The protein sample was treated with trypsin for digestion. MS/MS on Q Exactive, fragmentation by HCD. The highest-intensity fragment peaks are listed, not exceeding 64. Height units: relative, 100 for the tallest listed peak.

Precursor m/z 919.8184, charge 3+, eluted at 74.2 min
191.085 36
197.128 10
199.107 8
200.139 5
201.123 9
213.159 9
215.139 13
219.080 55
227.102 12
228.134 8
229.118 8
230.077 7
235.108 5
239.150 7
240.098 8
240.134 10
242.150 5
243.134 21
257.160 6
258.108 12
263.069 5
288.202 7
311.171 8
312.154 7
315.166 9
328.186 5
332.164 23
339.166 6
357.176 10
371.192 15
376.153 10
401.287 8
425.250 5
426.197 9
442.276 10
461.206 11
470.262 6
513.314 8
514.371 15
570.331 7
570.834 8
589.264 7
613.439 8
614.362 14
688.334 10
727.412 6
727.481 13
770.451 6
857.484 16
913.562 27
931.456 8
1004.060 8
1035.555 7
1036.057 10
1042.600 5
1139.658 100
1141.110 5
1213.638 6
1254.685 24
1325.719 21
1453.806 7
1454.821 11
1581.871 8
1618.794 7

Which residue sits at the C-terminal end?
Arginine, written R.

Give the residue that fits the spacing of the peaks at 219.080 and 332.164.
For a gap of 113.084, the match is leucine or isoleucine (L/I), with residue mass 113.084.

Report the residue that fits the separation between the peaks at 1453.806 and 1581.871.
A difference of 128.065 is observed; it matches glutamine (Q), residue mass 128.059.

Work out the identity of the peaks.
y2 288.20, y3 401.29, y4 514.37, y5 613.44, y6 727.48, y7 913.56, y8 1042.60, y9 1139.66, y9^2 570.33, y10 1254.69, y11 1325.72, y12 1453.81, y12^2 727.41, y13 1581.87, y17^2 1035.56, y20^2 1213.64, b2 219.08, b3 332.16, b4 461.21, b5 589.26, b6 688.33, b14 1618.79, a2 191.09, int(PE-28) 199.11, int(KA) 200.14, int(DI-28) 201.12, int(VL) 213.16, int(LE-28) 215.14, int(PE) 227.10, int(QV) 228.13, int(DI) 229.12, int(EQ-18) 240.10, int(IQ) 242.15, int(LE) 243.13, int(QK) 257.16, int(EQ) 258.11, int(M(ox)D) 263.07, int(KAD) 315.17, int(EQV-18) 339.17, int(EQV) 357.18, int(LEQ) 371.19, int(LM(ox)D) 376.15, int(LEQV) 470.26, y9^2+i 570.83, y17^2+i 1036.06, y12+i 1454.82

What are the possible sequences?
SMLEQVLM(ox)DIQKADPEWNVILLR, almost certain, 99%